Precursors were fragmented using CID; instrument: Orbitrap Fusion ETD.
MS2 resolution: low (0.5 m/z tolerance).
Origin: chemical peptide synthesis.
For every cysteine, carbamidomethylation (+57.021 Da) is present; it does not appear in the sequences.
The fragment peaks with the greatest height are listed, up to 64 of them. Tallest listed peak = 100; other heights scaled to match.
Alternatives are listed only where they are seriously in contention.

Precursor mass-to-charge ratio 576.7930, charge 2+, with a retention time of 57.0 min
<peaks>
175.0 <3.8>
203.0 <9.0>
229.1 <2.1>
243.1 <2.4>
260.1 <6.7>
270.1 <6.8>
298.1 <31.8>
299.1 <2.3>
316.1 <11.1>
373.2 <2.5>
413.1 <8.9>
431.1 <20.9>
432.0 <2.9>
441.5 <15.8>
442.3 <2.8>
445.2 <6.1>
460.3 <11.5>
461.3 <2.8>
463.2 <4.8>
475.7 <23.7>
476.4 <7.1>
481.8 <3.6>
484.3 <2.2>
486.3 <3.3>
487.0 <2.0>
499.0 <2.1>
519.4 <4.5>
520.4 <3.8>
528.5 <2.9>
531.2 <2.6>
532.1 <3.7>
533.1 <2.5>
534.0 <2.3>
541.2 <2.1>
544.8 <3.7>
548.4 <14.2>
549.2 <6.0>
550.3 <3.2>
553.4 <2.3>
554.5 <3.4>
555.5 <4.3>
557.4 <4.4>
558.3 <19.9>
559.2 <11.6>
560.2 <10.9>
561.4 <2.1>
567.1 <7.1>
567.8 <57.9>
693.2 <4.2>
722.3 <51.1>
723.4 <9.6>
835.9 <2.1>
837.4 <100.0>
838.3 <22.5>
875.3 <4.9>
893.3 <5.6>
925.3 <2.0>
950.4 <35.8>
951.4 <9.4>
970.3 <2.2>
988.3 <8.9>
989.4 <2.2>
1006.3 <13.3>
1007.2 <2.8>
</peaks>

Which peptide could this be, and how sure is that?
DSLDFDSLLK, probability 99%

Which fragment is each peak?
| m/z | ion |
|---|---|
| 175.0 | a2 |
| 203.0 | b2 |
| 243.1 | y2-17 |
| 260.1 | y2 |
| 298.1 | b3-18 |
| 316.1 | b3 |
| 373.2 | y3 |
| 413.1 | b4-18 |
| 431.1 | b4 |
| 432.0 | b4 13C |
| 460.3 | y4 |
| 461.3 | y4 13C |
| 475.7 | y8(2+) |
| 557.4 | y5-18 |
| 558.3 | y5-17 |
| 567.8 | parent-18(2+) |
| 693.2 | b6 |
| 722.3 | y6 |
| 723.4 | y6 13C |
| 837.4 | y7 |
| 838.3 | y7 13C |
| 875.3 | b8-18 |
| 893.3 | b8 |
| 950.4 | y8 |
| 951.4 | y8 13C |
| 988.3 | b9-18 |
| 989.4 | b9-18 13C |
| 1006.3 | b9 |
| 1007.2 | b9 13C |

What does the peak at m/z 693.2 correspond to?
The annotation at m/z 693.2 is b6, which stands for the first 6 residues (DSLDFD), charge 1+.

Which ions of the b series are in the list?
b2, b3, b4, b6, b8 and b9.

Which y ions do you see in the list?
y2, y3, y4, y6, y7 and y8.

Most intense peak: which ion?
That's y7 at m/z 837.4, in other words the last 7 residues (DFDSLLK), charge 1+.